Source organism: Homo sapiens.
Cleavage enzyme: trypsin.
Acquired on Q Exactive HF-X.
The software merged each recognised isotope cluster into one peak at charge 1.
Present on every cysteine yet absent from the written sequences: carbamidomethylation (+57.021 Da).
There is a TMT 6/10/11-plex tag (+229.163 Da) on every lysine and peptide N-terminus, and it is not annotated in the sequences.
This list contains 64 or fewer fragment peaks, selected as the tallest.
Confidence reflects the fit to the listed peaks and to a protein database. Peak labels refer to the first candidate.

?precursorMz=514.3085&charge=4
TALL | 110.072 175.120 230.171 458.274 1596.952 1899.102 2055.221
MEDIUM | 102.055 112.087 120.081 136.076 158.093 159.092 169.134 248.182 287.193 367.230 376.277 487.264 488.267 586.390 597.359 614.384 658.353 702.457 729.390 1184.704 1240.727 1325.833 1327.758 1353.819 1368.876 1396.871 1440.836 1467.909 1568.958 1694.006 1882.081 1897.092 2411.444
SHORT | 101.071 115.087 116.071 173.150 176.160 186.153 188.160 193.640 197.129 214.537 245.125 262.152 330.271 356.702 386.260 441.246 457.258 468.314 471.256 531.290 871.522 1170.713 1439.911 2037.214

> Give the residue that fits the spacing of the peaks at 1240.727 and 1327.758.
Gap: 87.031 | Match: serine (S) | Residue mass: 87.032

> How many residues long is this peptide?
15 residues in total.

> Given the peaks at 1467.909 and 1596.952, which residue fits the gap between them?
The residue mass of glutamate (E) is 129.043, which matches the gap of 129.043.

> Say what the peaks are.
m/z 102.055: imm(E)
m/z 112.087: imm(R-NH3)
m/z 158.093: y1-NH3
m/z 175.120: y1
m/z 193.640: b1^2
m/z 230.171: tag ion
m/z 245.125: y2-NH3
m/z 262.152: y2
m/z 441.246: y4-NH3
m/z 458.274: y4
m/z 468.314: b2-NH3
m/z 586.390: a3
m/z 597.359: b3-NH3
m/z 614.384: b3
m/z 658.353: y6
m/z 729.390: y7
m/z 871.522: b6
m/z 1240.727: y10
m/z 1325.833: b8
m/z 1327.758: y11
m/z 1368.876: a9
m/z 1396.871: b9
m/z 1439.911: a10
m/z 1440.836: y12
m/z 1467.909: b10
m/z 1568.958: a11
m/z 1596.952: b11
m/z 1694.006: b12

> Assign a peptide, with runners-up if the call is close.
{"RVELSGPKAAEPVSR": "very strong, 99%"}

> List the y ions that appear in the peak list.
y1, y2, y4, y6, y7, y10, y11 and y12.

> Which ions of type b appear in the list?
b1, b3, b6, b8, b9, b10, b11 and b12.

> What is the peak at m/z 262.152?
You are looking at y2 at m/z 262.152, which corresponds to the last 2 residues (SR), charge 1+.